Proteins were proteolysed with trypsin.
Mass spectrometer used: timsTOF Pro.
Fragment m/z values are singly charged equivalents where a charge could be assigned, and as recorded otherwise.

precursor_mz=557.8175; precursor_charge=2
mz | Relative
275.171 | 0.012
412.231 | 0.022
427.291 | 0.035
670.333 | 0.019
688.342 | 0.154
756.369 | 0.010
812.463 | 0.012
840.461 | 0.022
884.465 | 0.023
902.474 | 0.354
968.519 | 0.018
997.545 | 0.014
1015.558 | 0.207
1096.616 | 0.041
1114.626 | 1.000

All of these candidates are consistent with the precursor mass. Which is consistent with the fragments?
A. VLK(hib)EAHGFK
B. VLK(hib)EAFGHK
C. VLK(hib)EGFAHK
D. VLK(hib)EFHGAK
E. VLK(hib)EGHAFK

(D)

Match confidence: good
Peaks accounted for:
275.17,y3
412.23,y4
427.29,b3
670.33,y6-18
688.34,y6
812.46,a6
840.46,b6
884.47,y7-18
902.47,y7
968.52,b8
997.55,y8-18
1015.56,y8
1114.63,p